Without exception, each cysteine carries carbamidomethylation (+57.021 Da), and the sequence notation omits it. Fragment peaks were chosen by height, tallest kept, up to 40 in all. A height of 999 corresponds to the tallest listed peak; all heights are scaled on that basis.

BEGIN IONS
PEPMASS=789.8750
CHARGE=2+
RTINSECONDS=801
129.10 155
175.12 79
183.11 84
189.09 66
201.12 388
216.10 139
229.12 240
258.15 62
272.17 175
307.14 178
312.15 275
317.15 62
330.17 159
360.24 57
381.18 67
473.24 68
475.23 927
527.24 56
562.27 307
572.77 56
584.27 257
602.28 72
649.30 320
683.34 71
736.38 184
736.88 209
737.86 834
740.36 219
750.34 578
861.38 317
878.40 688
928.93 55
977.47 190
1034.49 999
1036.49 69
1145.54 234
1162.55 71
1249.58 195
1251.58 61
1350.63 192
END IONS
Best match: EVTSQGVQTSSPACK 99%
Chemical formula: C63H107N19O26S; Species: Homo sapiens; Order not fixed by the main ion series: E1-V2, P12-A13, C14-K15
Fragment assignments:
129.10: y1-H2O
189.09: int. TS
201.12: a2
216.10: int. SQ
229.12: b2
307.14: y2
312.15: b3-H2O
317.15: int. TSQ
330.17: b3
475.23: y4
562.27: y5
572.77: y11-H2O(2+)
584.27: b6-H2O
602.28: b6
649.30: y6
683.34: b7-H2O
750.34: y7
861.38: y8-NH3
878.40: y8
977.47: y9
1034.49: y10
1145.54: y11-NH3
1162.55: y11
1249.58: y12
1350.63: y13

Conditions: Organism(s): Homo sapiens. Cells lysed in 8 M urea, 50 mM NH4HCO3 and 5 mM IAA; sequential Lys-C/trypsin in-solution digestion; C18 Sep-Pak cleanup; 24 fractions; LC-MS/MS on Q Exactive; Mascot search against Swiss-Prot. Recorded for this sample: run type: fraction series; strain: Hep3B; material: cells; health: hepatocellular carcinoma; method: Q Exactive, data-dependent LC-MS/MS; fraction: fraction 19. Note that fragmentation was by HCD.